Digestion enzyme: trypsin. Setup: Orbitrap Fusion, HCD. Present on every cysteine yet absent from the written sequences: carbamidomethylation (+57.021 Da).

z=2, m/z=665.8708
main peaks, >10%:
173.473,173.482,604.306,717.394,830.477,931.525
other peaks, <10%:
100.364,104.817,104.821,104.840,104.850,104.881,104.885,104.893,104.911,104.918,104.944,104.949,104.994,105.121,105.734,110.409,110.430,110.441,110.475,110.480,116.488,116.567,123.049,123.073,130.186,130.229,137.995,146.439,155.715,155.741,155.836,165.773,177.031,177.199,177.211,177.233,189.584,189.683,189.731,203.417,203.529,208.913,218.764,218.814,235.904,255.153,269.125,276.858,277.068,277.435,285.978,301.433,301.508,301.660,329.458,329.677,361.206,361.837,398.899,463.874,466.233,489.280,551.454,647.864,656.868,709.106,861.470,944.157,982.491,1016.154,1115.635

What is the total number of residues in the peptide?
The peptide has 13 residues.

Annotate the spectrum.
b3-H2O = 269.125 | y5 = 489.280 | y6 = 604.306 | p-H2O^2 = 656.868 | y7 = 717.394 | y8 = 830.477 | y9 = 931.525 | y11 = 1115.635

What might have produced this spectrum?
QSALTLIDSGAVR
How sure: 99%

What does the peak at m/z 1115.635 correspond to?
For m/z 1115.635, the assignment is y11: the last 11 residues (ALTLIDSGAVR), charge 1+.

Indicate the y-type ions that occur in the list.
y5, y6, y7, y8, y9 and y11.

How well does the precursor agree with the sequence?
+1.4 ppm, based on a calculated m/z of 665.8699.